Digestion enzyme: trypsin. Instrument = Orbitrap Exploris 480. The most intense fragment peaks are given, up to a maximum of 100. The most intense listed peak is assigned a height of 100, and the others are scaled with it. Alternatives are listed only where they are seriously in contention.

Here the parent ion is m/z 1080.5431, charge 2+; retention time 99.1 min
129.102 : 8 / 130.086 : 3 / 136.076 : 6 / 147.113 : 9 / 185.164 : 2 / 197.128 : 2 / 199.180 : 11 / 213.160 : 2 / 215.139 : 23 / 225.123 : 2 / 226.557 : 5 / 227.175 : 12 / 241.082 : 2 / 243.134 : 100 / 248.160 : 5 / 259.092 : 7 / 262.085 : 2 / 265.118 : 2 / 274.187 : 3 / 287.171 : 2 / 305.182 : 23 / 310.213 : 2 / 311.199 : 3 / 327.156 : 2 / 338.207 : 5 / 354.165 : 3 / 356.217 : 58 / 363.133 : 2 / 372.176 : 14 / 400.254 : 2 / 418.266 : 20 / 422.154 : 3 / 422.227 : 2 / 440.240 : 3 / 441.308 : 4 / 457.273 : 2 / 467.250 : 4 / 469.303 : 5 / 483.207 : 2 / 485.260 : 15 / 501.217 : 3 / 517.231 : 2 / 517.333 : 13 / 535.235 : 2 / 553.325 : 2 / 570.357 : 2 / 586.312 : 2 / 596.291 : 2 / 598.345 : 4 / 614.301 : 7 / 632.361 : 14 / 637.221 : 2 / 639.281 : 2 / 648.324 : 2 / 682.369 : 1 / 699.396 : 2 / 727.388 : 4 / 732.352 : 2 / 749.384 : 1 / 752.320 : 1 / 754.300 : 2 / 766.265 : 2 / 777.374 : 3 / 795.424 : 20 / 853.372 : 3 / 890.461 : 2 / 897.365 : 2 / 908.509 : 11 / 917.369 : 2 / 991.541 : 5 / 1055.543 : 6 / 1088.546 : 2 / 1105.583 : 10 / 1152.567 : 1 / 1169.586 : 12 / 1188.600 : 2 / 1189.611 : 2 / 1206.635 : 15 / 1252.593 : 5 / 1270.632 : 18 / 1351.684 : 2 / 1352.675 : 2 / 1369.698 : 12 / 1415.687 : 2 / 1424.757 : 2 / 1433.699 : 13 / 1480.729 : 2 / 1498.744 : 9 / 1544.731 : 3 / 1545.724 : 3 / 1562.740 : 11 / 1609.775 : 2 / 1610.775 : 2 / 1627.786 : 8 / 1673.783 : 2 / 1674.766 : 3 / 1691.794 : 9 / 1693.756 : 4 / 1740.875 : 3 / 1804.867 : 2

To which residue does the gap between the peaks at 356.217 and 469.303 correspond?
They sit 113.086 apart, and that matches leucine or isoleucine (L/I) (residue mass 113.084).

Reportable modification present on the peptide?
Reportable modification: yes; oxidation on M10.

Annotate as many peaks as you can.
ion	m/z
y(1) +K	147.113
y(2) +T	248.160
y(3) +G	305.182
y(4) +L	418.266
y(5) +V	517.333
y(6) +D	632.361
y(7) +Y	795.424
y(8) +I	908.509
y(9) +M[+15.9949]	1055.543
y(10) +N	1169.586
y(11) +T	1270.632
y(12) +Y	1433.699
y(13) +E	1562.740
y(14) +E	1691.794
y(15) +L	1804.867
b(2) +IE	243.134
b(3) +L	356.217
b(4) +L	469.303
b(5) +E	598.345
b(6) +E	727.388
y(1)-H2O	129.102
y(1)-NH3	130.086
y(3)-H2O	287.171
y(4)-H2O	400.254
y(9)-CH4SO	991.541
y(10)-CH4SO	1105.583
y(10)-NH3	1152.567
y(11)-CH4SO	1206.635
y(12)-CH4SO	1369.698
y(12)-H2O	1415.687
y(13)-CH4SO	1498.744
y(13)-H2O	1544.731
y(13)-NH3	1545.724
y(14)-CH4SO	1627.786
y(14)-H2O	1673.783
y(14)-NH3	1674.766
y(15)-CH4SO	1740.875
b(2)-H2O	225.123
b(3)-H2O	338.207
a(2)	215.139
a(4)	441.308
a(6)	699.396
internal-VL-CO	185.164
internal-LL-CO	199.180
internal-VL	213.160
internal-LL	227.175
internal-EE-H2O	241.082
internal-EE	259.092
internal-NM[+15.9949]	262.085
internal-YT	265.118
internal-LEE-H2O	354.165
internal-TNM[+15.9949]	363.133
internal-LEE	372.176
internal-EEY	422.154
internal-ELLE	485.260
immonium Y	136.076

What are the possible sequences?
IELLEEYTNM[+15.9949]IYDVLGTK
Probability correct: 0.99

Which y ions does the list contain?
y1, y2, y3, y4, y5, y6, y7, y8, y9, y10, y11, y12, y13, y14 and y15.

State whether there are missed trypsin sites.
The peptide contains none.

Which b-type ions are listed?
b2, b3, b4, b5 and b6.